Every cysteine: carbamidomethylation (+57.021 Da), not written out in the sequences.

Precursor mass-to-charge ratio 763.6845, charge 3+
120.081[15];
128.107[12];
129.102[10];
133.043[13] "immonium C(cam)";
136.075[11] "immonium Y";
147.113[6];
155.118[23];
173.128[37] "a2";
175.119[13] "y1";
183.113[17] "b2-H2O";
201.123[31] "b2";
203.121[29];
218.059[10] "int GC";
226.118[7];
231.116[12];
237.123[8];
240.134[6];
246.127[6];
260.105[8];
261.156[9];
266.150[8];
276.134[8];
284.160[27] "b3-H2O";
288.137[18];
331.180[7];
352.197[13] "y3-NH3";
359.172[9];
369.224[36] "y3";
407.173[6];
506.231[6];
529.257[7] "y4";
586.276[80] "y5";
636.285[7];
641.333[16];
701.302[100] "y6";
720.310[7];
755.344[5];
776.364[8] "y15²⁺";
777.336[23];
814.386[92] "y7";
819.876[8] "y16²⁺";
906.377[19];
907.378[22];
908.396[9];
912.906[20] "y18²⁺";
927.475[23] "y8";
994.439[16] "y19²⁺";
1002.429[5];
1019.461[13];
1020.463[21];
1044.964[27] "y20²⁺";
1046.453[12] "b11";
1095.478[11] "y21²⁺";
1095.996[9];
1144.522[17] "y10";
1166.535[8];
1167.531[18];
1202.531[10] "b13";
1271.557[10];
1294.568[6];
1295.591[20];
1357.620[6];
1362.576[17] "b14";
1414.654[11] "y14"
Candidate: VTTYGESHGGGVGCIIDGCPPR
Certainty: high, 99%
Protein: Chorismate synthase (AXG93_1154s1170, A0A176WSY8) | Protein positions: 73-94 | Order taken from the database: G5-E6
Likely also present: VMGAFLEGGSADENK/2 at m/z 762.85, with 147.113 (y1), 231.116 (b2), 261.156 (y2), 288.137 (b3), 359.172 (b4), 720.310 (y7), 777.336 (y8), 906.377 (y9), 1019.461 (y10), 1166.535 (y11)

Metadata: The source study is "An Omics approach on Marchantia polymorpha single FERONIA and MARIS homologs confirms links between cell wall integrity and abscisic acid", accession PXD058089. Material from Marchantia polymorpha was analysed. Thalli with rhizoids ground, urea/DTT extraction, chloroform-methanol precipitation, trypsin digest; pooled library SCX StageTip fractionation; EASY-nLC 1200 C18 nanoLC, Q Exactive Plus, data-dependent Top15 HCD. The sample: run type: fraction series; material: thallus with rhizoids; pooled conditions: Tak-1, Tak-2, Mpfer-1, Mpmri-1; extract: strong cation exchange fractionation; fraction: SCX fraction 7. For digestion, trypsin was used. The instrument was Q Exactive Plus, and the fragmentation method was HCD.